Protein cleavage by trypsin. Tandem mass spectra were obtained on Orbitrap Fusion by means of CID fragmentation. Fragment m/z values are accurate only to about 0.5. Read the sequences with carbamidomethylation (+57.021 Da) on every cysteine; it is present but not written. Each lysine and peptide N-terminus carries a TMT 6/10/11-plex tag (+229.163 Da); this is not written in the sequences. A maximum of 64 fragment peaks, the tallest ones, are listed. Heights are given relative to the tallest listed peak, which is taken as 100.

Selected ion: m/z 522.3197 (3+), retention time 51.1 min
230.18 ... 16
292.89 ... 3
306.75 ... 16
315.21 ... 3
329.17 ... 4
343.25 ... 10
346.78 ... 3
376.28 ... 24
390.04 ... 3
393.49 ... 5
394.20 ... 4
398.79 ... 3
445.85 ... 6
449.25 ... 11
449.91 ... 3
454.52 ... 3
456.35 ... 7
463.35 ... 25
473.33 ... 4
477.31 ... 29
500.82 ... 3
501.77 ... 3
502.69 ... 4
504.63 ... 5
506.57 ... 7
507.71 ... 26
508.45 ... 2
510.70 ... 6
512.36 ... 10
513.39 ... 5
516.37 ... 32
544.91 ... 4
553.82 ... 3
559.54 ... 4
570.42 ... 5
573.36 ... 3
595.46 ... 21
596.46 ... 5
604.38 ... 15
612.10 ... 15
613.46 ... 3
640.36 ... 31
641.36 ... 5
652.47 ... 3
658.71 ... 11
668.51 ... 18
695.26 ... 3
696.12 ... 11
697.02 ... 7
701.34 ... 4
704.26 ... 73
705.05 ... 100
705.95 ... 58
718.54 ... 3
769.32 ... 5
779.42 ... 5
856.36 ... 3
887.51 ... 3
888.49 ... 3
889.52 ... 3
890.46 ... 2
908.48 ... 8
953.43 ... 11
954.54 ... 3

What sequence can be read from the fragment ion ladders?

The precursor is at m/z 522.3197, its charge is 3+, and its neutral mass is 1563.937 Da.

The y ladder begins at 19.018 (water plus a proton) and is read from the C-terminus:
y1 376.28: +357.26 = K(+229.16)
y2 477.31: +101.03 = T
y3 640.36: +163.05 = Y
y4 769.32: +128.96 = E
y5 856.36: +87.04 = S
y6 953.43: +97.07 = P
Last y ion to whole peptide (MH+): 611.51 = residues not identified by this step

The b-ion series, read from the N-terminus, with a start of 1.007 (one proton):
b1 343.25: +342.24 = L/I with the terminal +229.16
b2 456.35: +113.10 = L/I

From b 456.35, y 953.43 and the neutral mass: 156.17 = R

The peptide assignment is ILRPSEYTK, for which the calculated mass is 1563.939 Da. The steps do not tell L from I, so the letters chosen there are not shown by the ladders.

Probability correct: 0.99
Peak assignments: 516.37: prec-H2O+++, 640.36: y3, 477.31: y2, 463.35: b6++, 376.28: y1, 595.46: b8++, 306.75: b3++, 612.10: y8++, 953.43: y6, 343.25: b1, 456.35: b2, 641.36: y3 iso1, 769.32: y4, 544.91: b7++, 398.79: b5++, 315.21: a1, 954.54: y6 iso1, 856.36: y5